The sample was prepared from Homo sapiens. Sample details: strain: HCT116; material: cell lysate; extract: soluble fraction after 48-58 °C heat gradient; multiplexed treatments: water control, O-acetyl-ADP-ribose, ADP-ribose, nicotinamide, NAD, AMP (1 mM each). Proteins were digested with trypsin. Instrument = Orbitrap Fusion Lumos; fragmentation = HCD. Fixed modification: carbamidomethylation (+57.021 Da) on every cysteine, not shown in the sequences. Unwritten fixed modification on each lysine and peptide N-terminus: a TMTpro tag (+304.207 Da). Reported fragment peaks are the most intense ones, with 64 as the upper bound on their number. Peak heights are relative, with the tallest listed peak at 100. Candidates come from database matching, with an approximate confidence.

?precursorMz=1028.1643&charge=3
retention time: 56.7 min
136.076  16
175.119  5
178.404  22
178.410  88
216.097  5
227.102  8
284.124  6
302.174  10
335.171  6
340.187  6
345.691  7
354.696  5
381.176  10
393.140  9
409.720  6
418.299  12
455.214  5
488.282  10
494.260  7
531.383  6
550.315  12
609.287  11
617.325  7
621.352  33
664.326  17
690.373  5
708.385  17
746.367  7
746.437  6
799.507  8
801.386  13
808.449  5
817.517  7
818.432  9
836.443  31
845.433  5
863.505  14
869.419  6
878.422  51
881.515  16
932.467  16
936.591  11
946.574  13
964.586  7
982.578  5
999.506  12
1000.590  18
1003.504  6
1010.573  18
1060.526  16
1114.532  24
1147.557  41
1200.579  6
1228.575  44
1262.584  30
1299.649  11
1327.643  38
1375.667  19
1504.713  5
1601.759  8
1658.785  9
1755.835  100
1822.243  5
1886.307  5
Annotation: 1755.835 (y17); 878.422 (y17++); 1228.575 (b9); 1147.557 (y11); 1327.643 (b10); 621.352 (b4); 836.443 (b6); 1262.584 (y12); 1114.532 (b8); 1375.667 (y13); 708.385 (b5); 932.467 (y8); 1060.526 (y10); 136.076 (Imm-Y); 801.386 (y15++); 550.315 (b3); 999.506 (b7); 1299.649 (a10); 609.287 (int PGPELD); 381.176 (int PGPE); 488.282 (y4); 818.432 (b6-H2O); 393.140 (int YDN); 1658.785 (y16); 227.102 (int PE); 1601.759 (y15); 746.367 (y6); 617.325 (y5); 494.260 (int PGPEL); 1200.579 (a9); 284.124 (int GPE); 340.187 (int PEL); 1003.504 (y9); 869.419 (y17-H2O++); 175.119 (y1); 455.214 (int PELD); 1504.713 (y14); 690.373 (b5-H2O); 808.449 (a6); 216.097 (int SQ); 845.433 (y7)
Rank 1: GSTASQYDNVPGPELDSGASVEEALER - secure
Chemical formula: C123[13C]7H205N33[15N]2O51 | Calculated monoisotopic mass: 3081.4699 Da | Precursor mass error: +0.4 ppm | Intensity explained: 69% | From protein: USP6 N-terminal-like protein (USP6NL, Q92738) | Location: 545-571 | Taxon: Homo sapiens | Order not fixed by the main ion series: G1-T3, A24-E26